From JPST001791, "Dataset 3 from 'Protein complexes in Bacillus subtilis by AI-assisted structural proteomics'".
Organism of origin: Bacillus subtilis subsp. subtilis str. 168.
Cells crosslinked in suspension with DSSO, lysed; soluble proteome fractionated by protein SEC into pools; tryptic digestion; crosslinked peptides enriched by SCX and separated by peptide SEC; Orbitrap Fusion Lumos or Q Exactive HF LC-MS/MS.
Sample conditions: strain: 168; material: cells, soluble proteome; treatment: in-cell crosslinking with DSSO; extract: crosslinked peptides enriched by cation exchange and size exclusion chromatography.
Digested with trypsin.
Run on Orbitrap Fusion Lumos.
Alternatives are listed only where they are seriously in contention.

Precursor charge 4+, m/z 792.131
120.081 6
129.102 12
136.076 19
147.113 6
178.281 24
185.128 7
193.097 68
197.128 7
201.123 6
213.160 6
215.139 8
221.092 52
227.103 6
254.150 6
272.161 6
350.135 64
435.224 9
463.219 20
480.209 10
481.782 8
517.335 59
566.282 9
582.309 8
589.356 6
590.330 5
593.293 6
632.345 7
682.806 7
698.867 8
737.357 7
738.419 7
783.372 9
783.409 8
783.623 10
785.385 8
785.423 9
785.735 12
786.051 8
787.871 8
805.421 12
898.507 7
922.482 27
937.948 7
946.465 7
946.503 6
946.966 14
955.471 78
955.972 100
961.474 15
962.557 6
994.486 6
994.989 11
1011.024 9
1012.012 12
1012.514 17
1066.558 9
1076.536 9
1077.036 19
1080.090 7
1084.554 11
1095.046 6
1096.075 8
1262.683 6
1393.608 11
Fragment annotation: 147.113 y1 | 589.356 y5 | 962.557 y8 | 481.782 y8++ | 221.092 b2 | 129.102 y1-H2O | 193.097 a2 | 787.871 precursor-NH3++++ | 136.076 immonium Y
Best match: GYASPYM[+15.9949]VTDSDKMEAVLDNPYILITDK, speculative; else GYASPYMVTDSDKM[+15.9949]EAVLDNPYILITDK, speculative
The peaks do not settle the modification site.